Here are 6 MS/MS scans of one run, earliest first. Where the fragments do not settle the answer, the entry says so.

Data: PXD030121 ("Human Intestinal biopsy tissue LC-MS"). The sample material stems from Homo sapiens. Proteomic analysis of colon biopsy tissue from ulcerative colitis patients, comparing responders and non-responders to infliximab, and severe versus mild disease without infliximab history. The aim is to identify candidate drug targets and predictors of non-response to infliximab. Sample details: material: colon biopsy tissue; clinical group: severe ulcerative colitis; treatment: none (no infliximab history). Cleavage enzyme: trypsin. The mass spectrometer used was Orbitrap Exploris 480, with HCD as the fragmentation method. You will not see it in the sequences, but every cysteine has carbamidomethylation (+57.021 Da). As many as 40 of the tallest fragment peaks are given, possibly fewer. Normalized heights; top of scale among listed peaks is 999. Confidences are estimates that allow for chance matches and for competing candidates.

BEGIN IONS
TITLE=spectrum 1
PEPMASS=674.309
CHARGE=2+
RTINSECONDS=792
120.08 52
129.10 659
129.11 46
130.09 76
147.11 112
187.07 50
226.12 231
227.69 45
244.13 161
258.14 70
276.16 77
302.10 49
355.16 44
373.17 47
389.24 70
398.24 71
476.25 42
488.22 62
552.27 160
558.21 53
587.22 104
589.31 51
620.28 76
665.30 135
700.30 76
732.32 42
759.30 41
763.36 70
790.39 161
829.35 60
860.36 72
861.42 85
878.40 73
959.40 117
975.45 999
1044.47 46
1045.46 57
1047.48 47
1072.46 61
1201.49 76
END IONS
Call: KEDVNFQD[Dehydrated]NEK
Probability correct: 0.65
Next best: KED[Dehydrated]VNFQDNEK (0.10)
The site of the modification is ambiguous.
Ions assigned (first sequence):
m/z 975.45: y8
m/z 129.10: y1-H2O
m/z 665.30: precursor-H2O^2
m/z 147.11: y1
m/z 861.42: b7
m/z 276.16: y2
m/z 1201.49: b10
m/z 130.09: y1-NH3
m/z 258.14: b2
m/z 488.22: y8^2
m/z 1072.46: b9
m/z 1045.46: a9 M+1
m/z 120.08: imm. F
m/z 373.17: b3
m/z 1044.47: a9
m/z 355.16: b3-H2O

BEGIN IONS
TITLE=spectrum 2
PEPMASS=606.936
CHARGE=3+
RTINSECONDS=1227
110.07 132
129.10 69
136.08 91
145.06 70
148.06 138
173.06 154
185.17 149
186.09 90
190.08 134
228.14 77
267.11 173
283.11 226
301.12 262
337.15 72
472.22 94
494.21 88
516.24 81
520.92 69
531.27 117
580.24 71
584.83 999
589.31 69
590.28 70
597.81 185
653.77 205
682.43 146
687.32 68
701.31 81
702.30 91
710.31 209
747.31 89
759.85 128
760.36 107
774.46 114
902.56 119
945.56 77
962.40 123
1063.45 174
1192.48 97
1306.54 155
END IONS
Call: DGQVINETSQHHD[Dehydrated]DLE
Probability correct: 0.40
Next best: DGQVINETSQHHDD[Dehydrated]LE (0.40)
The site of the modification is ambiguous.
Ions assigned (first sequence):
m/z 301.12: b3
m/z 283.11: b3-H2O
m/z 710.31: y12^2
m/z 653.77: y11^2
m/z 1063.45: y9
m/z 1306.54: y11
m/z 173.06: b2
m/z 148.06: y1
m/z 110.07: imm. H
m/z 759.85: y13^2
m/z 962.40: y8
m/z 1192.48: y10
m/z 747.31: y6
m/z 701.31: y12-H2O^2
m/z 145.06: a2

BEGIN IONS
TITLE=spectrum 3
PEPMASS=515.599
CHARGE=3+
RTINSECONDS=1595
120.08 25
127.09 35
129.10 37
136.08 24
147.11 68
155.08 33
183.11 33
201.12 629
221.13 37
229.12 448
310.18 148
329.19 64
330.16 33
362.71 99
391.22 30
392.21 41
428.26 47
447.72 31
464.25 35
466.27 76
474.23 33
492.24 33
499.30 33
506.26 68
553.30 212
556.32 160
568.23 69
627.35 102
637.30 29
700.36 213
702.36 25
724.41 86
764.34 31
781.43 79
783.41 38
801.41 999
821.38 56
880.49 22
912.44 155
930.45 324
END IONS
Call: GET[Dehydrated]GPSGPVGPAGAVGPR
Probability correct: 0.40
Next best: GETGPS[Dehydrated]GPVGPAGAVGPR (0.25); GE[Dehydrated]TGPSGPVGPAGAVGPR (0.20)
The site of the modification is ambiguous.
Ions assigned (first sequence):
m/z 556.32: y6
m/z 627.35: y7
m/z 362.71: y8^2
m/z 724.41: y8
m/z 781.43: y9
m/z 568.23: b7
m/z 329.19: y3
m/z 821.38: b10
m/z 428.26: y4
m/z 499.30: y5
m/z 391.22: y9^2
m/z 880.49: y10

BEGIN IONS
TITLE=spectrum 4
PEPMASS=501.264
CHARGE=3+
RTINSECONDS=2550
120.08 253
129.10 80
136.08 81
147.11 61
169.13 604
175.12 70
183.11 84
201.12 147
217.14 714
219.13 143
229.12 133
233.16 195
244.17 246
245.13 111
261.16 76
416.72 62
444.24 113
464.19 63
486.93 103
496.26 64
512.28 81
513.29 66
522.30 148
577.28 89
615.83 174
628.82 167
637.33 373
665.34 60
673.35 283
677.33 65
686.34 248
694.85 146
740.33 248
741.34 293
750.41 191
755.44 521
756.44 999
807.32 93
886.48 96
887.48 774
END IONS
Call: [Carbamyl]-LDSQKHIDFSLR
Probability correct: 0.50
Next best: LDSQK[Carbamyl]HIDFSLR (0.35)
The site of the modification is ambiguous.
Ions assigned (first sequence):
m/z 887.48: y7
m/z 637.33: y5
m/z 673.35: y11^2
m/z 120.08: imm. F
m/z 750.41: y6
m/z 615.83: y10^2
m/z 522.30: y4
m/z 444.24: y7^2
m/z 129.10: a1
m/z 175.12: y1

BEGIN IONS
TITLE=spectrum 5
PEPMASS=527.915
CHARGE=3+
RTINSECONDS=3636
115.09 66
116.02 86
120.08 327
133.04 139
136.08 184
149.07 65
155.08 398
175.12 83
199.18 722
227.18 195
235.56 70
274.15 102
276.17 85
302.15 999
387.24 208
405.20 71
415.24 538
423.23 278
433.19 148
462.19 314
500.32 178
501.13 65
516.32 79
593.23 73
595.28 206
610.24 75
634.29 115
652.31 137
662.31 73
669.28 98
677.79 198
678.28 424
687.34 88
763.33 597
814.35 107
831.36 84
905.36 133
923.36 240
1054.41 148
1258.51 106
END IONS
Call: IIPGFMCQ[Ammonia-loss]GGDFTR
Probability correct: 0.75
Next best: -
Ions assigned:
m/z 302.15: internal-PGF
m/z 199.18: a2
m/z 763.33: y7
m/z 415.24: internal-IPGF
m/z 678.28: y12^2
m/z 155.08: internal-PG
m/z 120.08: imm. F
m/z 462.19: y8^2
m/z 423.23: y3
m/z 923.36: y8
m/z 595.28: y5
m/z 227.18: b2
m/z 433.19: internal-PGFM
m/z 1054.41: y9
m/z 133.04: imm. C(cam)
m/z 652.31: y6
m/z 905.36: y8-H2O
m/z 634.29: y6-H2O
m/z 1258.51: y11
m/z 669.28: y12-H2O^2
m/z 276.17: y2
m/z 175.12: y1

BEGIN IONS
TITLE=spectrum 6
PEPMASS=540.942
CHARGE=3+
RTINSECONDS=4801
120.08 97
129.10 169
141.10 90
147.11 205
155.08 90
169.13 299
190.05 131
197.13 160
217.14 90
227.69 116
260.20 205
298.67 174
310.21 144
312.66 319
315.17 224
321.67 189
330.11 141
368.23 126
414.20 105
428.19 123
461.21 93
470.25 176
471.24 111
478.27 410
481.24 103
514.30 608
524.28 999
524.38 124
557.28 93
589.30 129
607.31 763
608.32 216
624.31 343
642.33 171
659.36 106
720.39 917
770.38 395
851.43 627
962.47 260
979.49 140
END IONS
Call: PVICATQMLESMIK
Probability correct: 0.99
Next best: -
Ions assigned:
m/z 720.39: y6
m/z 607.31: y5
m/z 851.43: y7
m/z 478.27: y4
m/z 770.38: b7
m/z 624.31: b6-H2O
m/z 169.13: a2
m/z 962.47: y8-NH3
m/z 260.20: y2
m/z 147.11: y1
m/z 470.25: b4
m/z 642.33: b6
m/z 129.10: y1-H2O
m/z 197.13: b2
m/z 310.21: b3
m/z 979.49: y8
m/z 589.30: y5-H2O
m/z 481.24: y8-H2O^2
m/z 461.21: internal-MLES